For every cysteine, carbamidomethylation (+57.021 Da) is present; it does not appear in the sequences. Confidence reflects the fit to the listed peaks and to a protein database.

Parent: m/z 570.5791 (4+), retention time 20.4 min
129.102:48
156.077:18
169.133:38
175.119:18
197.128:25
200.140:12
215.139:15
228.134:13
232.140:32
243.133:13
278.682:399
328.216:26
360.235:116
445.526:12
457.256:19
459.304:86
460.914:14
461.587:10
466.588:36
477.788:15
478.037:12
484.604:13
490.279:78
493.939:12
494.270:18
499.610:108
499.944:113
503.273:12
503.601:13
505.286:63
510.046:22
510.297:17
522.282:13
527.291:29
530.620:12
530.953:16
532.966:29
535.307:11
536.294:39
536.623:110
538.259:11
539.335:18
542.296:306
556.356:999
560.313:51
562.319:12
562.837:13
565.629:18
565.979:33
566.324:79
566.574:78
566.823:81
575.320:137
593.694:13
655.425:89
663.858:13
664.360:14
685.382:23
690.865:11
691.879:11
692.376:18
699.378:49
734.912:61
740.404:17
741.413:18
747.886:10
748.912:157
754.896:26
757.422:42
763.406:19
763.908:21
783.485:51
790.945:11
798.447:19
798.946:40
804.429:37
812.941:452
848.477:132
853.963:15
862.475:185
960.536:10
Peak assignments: 175.119 y1, 232.140 y2, 360.235 y3, 459.304 y4, 556.356 y5, 278.682 y5++, 655.425 y6, 328.216 y6++, 783.485 y7, 593.694 y15+++, 477.788 y16++++, 510.046 y17++++, 243.133 b2, 535.307 b8++, 663.858 b10++, 699.378 b11++, 466.588 b11+++, 748.912 b12++, 499.610 b12+++, 812.941 b13++, 542.296 b13+++, 862.475 b14++, 575.320 b14+++, 960.536 b16++, 539.335 y5-NH3, 690.865 b11-NH3++, 740.404 b12-NH3++, 804.429 b13-NH3++, 853.963 b14-NH3++, 215.139 a2, 566.324 parent-NH3++++, 169.133 int. VP-CO, 197.128 int. VP, 200.140 int. VQ-CO, 228.134 int. VQ, 478.037 y16++++ M+1, 499.944 b12+++ M+1, 510.297 y17++++ M+1, 566.574 parent-NH3++++ M+1, 566.823 parent-NH3++++ M+2, 664.360 b10++ M+1
Putative IDs:
1) LEEERRKKEQAVQVPVKGR [high, 99%]
Modifications: none; Elemental formula: C97H171N33O30; Explained intensity: 77%; Cleavages seen: 13 of 18; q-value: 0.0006; Protein: Protein PRRC2B (PRRC2B, Q5JSZ5); Residues: 1574-1592; Measured neutral mass: 2278.287 Da; Order not fixed by the main ion series: L1-E2, R5-K8, E9-Q10

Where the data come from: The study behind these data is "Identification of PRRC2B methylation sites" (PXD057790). The sample under study is from Homo sapiens. The study asks whether arginines in the RG-rich regions of the human RNA-binding protein PRRC2B are methylated. HA-tagged PRRC2B was immunoprecipitated from transfected HEK 293T cells, digested with chymotrypsin and analysed by LC-MS/MS to map methylated arginines. Sample conditions: strain: HEK 293T; extract: chymotrypsin digest. The protein sample was treated with chymotrypsin for digestion. Spectra were recorded on Q Exactive using HCD fragmentation.